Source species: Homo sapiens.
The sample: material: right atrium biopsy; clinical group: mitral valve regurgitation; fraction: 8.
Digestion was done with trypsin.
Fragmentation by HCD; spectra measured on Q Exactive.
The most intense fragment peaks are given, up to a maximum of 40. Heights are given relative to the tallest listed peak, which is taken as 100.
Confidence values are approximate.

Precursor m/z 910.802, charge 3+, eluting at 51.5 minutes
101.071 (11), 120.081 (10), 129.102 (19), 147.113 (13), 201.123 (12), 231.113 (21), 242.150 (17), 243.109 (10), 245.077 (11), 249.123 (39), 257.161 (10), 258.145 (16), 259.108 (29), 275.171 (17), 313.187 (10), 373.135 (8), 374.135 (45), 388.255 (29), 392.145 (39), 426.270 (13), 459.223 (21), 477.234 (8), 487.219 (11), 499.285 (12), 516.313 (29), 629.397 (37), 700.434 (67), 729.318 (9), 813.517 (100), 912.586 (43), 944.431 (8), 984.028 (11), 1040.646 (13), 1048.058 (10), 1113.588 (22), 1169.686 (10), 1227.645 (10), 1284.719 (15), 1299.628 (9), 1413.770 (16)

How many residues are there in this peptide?
The peptide is 23 residues long.

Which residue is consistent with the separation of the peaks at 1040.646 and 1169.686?
A residue mass of 129.043, that of glutamate (E), matches the observed gap of 129.040.

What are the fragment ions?
y1 at 147.11; y2 at 275.17; y3 at 388.26; y4 at 516.31; y5 at 629.40; y6 at 700.43; y7 at 813.52; y8 at 912.59; y9 at 1040.65; y10 at 1169.69; y11 at 1284.72; y19²⁺ at 1113.59; y21²⁺ at 1227.65; b3 at 392.15; y1-H2O at 129.10; y2-H2O at 257.16; y2-NH3 at 258.15; y4-NH3 at 499.29; y17-NH3²⁺ at 984.03; y18-NH3²⁺ at 1048.06; b2-H2O at 259.11; b3-H2O at 374.14; b4-H2O at 487.22; b6-H2O at 729.32; b11-H2O at 1299.63; a2 at 249.12; int. LQ at 242.15; int. NQ at 243.11; int. ED at 245.08; int. ALQ at 313.19; int. DEQ at 373.14; int. LALQ at 426.27; Imm-Q at 101.07; Imm-F at 120.08

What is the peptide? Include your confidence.
EFDINQQNSKIEDEQVLALQLQK (confidence 0.99)

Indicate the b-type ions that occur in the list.
b3.

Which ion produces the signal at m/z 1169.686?
The ion y10 gives the peak at m/z 1169.686; it corresponds to the last 10 residues (EQVLALQLQK), charge 1+.

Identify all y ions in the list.
y1, y2, y3, y4, y5, y6, y7, y8, y9, y10, y11, y19 and y21.

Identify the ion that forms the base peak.
mz=813.517; ion=y7; description=the last 7 residues (LALQLQK), charge 1+